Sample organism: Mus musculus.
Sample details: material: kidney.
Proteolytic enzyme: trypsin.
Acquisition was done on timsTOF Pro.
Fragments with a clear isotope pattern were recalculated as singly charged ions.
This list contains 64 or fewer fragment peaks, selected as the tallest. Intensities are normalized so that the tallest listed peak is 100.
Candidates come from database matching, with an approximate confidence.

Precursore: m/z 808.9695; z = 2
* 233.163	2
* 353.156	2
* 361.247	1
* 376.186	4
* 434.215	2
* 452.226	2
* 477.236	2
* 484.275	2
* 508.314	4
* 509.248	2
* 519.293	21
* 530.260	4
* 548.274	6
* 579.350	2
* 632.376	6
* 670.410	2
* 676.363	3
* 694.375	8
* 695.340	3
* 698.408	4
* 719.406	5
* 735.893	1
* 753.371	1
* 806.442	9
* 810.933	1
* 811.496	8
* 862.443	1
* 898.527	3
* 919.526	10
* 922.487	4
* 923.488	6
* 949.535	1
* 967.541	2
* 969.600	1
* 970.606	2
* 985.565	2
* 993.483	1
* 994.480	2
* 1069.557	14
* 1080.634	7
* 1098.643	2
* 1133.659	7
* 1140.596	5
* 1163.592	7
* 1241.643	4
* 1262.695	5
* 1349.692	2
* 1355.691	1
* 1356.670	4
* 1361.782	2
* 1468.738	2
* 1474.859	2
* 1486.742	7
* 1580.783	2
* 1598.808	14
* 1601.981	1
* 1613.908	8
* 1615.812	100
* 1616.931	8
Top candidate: AAIVEK[hydroxyisobutyryl]LSSLPFQK
Chance of being right: 0.90
PTMs: hydroxyisobutyrylation on K6
Formula: C75H125N17O22
Calculated monoisotopic mass: 1615.9185 Da
Mass error: +3.7 ppm
Explained intensity: 30%
Backbone bonds with an ion: 9 of 13
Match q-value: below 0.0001
Observed mass: 1615.924 Da
Order taken from the database: P11-K14
Ion assignments: b5+ = 484.275 | y4+ = 519.293 | y5+ = 632.376 | a6+ = 670.410 | b6+ = 698.408 | y6+ = 719.406 | y7+ = 806.442 | b7+ = 811.496 | b8+ = 898.527 | y8+ = 919.526 | b9-H2O+ = 967.541 | b9+ = 985.565 | b10-H2O+ = 1080.634 | b10+ = 1098.643 | y9+ = 1133.659 | y10+ = 1262.695 | y11+ = 1361.782 | y12+ = 1474.859 | prec+ = 1616.931